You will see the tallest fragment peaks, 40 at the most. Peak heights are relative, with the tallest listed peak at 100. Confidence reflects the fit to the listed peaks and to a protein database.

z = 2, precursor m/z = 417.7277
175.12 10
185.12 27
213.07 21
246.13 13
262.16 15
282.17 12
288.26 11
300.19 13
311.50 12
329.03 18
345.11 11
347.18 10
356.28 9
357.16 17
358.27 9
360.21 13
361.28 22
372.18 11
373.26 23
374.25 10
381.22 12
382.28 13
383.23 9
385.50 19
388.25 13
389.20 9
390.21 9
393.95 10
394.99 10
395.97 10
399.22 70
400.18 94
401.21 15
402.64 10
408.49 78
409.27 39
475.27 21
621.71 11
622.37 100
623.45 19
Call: IVM(ox)NVSR (confidence 0.98)
Molecular formula: C34H63N11O11S
Mass error: -2.5 ppm
Explained intensity: 38%
Bonds covered: 5 of 6
Taxon: Haloferax volcanii
Observed mass: 833.441 Da
Order not fixed by the main ion series: I1-V2
Peaks accounted for: y1 = 175.12, y2 = 262.16, y3 = 361.28, y4 = 475.27, y5 = 622.37, b2 = 213.07, b3 = 360.21, a2 = 185.12, precursor-H2O(2+) = 408.49, y5 iso1 = 623.45

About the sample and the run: Sampled organism(s): Haloferax volcanii. Digestion of the proteins employed trypsin. Instrument and fragmentation method: LTQ Orbitrap Velos, CID. MS2 resolution: low (0.5 m/z tolerance).